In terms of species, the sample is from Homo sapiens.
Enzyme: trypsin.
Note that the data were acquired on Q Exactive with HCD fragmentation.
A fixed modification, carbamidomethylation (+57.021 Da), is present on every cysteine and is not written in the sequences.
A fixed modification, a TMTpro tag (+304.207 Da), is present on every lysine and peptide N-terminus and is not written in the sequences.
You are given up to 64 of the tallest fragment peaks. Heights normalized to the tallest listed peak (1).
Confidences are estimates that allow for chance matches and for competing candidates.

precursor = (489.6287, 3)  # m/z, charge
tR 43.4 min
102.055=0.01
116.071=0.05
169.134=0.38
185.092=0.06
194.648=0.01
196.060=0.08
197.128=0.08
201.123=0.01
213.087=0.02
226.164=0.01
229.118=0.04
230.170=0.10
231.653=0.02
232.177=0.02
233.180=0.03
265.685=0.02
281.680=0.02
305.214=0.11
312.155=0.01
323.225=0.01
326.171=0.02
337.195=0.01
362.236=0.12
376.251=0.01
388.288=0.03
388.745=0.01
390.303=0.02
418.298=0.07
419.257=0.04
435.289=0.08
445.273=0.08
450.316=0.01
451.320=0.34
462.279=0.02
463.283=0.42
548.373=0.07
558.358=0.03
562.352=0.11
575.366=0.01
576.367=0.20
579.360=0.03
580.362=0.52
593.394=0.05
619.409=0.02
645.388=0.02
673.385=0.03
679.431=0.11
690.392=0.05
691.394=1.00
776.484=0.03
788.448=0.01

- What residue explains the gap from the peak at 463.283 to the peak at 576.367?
  Taking the difference yields 113.084, in agreement with leucine or isoleucine (L/I), residue mass 113.084.

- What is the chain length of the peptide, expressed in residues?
  Length: 8 residues.

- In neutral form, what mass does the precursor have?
  1465.864 Da; that is (m/z − 1.00728) times 3.

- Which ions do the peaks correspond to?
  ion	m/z
b4	691.394
y2	580.362
b2	463.283
int(PV-CO)	169.134
y1	451.320
b3	576.367
b1	362.236
y2-H2O	562.352
intact tag	305.214
y3	679.431
b2-H2O	445.273
int(PV)	197.128
a2	435.289
a3	548.373
int(DP-CO)	185.092
int(LD)	229.118
b4-H2O	673.385
y4	776.484
b3-H2O	558.358
int(DP)	213.087
int(LDP)	326.171
y2-H2O^2+	281.680
immonium E	102.055
b5	788.448
y4^2+	388.745
int(LD-CO)	201.123
y1^2+	226.164
int(DPV)	312.155

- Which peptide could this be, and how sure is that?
  * GTLDPVEK | 0.99